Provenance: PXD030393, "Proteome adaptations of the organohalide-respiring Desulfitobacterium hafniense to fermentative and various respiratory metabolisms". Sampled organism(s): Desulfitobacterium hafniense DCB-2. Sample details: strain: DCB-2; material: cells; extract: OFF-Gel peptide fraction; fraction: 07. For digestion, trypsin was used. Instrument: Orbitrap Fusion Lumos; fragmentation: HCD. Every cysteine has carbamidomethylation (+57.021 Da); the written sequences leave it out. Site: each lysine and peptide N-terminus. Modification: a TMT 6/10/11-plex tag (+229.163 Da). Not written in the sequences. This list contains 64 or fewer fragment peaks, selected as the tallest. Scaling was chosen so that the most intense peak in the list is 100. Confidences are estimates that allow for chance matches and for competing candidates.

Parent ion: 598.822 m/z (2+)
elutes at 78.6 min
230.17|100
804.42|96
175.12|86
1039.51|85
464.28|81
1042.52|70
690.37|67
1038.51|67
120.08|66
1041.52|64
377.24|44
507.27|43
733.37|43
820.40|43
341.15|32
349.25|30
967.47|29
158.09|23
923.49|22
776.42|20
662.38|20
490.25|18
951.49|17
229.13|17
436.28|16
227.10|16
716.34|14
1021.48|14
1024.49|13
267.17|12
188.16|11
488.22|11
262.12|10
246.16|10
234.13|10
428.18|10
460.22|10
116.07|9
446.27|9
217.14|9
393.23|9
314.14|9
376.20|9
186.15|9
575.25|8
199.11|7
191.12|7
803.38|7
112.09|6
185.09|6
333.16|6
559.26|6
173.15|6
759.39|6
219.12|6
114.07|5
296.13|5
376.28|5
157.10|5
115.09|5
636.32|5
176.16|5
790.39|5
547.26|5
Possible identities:
* FSPENFAR (confidence 0.99)
Mods: only the fixed ones; Chemical formula: C52[13C]4H82N13[15N]O15; Explained intensity: 70%; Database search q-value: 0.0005; Precursor neutral mass: 1195.629 Da; Cleavage: one end was not made by the enzyme; Order not shown by the fragments: none
Identified fragments:
230.17|100 intact tag
804.42|96 b5+
175.12|86 y1+
1039.51|85 ?
464.28|81 b2+
1042.52|70 ?
690.37|67 b4+
1038.51|67 ?
120.08|66 F immonium
1041.52|64 ?
377.24|44 b1+
507.27|43 y4+
733.37|43 y6+
820.40|43 y7+
341.15|32 internal PEN
349.25|30 a1+
967.47|29 ?
158.09|23 y1-NH3+
923.49|22 a6+
776.42|20 a5+
662.38|20 a4+
490.25|18 y4-NH3+
951.49|17 b6+
229.13|17 y2-NH3+
436.28|16 a2+
227.10|16 internal PE
716.34|14 y6-NH3+
1021.48|14 ?
1024.49|13 ?
267.17|12 ?
188.16|11 ?
488.22|11 internal PENF
262.12|10 internal NF
246.16|10 y2+
234.13|10 internal NF-CO
428.18|10 internal SPEN
460.22|10 ?
116.07|9 ?
446.27|9 b2-H2O+
217.14|9 ?
393.23|9 y3+
314.14|9 internal SPE
376.20|9 y3-NH3+
186.15|9 ?
575.25|8 ?
199.11|7 internal PE-CO
191.12|7 internal FA-CO
803.38|7 y7-NH3+
112.09|6 R-NH3 immonium
185.09|6 internal SP
333.16|6 internal NFA
559.26|6 internal PENFA
173.15|6 ?
759.39|6 ?
219.12|6 internal FA
114.07|5 ?
296.13|5 internal SPE-H2O
376.28|5 ?
157.10|5 internal SP-CO
115.09|5 ?
636.32|5 y5+
176.16|5 ?
790.39|5 ?
547.26|5 ?